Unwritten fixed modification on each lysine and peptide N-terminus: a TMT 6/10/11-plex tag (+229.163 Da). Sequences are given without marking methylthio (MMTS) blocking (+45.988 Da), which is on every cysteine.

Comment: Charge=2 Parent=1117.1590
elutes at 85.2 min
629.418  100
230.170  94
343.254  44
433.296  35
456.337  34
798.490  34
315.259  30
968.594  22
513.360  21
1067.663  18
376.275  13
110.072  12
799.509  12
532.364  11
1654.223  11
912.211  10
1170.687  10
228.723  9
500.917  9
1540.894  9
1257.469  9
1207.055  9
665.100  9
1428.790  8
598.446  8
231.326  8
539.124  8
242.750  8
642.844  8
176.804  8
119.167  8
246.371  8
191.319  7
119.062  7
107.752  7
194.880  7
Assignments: cleaved tag at 230.170, a1 at 315.259, b1 at 343.254, y1 at 376.275, y2 at 433.296, b2 at 456.337, b3 at 513.360, y3 at 532.364, y4 at 629.418, b6 at 798.490, b8 at 968.594, b9 at 1067.663, b14-CH4SO at 1540.894
Matches:
  ILGLGDLGVYGM[Oxidation]GIPVGK	99%
Mods: oxidation on M12
Calculated mass: 2232.2958 Da
Explained intensity: 70%
Backbone bonds with an ion: 10 of 17
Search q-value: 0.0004
Protein match: Malic enzyme (ME2, G1T3A6)
Location: 166-183
Species: Oryctolagus cuniculus

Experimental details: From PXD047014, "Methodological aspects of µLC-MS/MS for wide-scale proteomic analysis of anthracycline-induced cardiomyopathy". The origin of the sample is Oryctolagus cuniculus. Digestion was done with trypsin. Acquisition details: instrument Q Exactive, fragmentation HCD.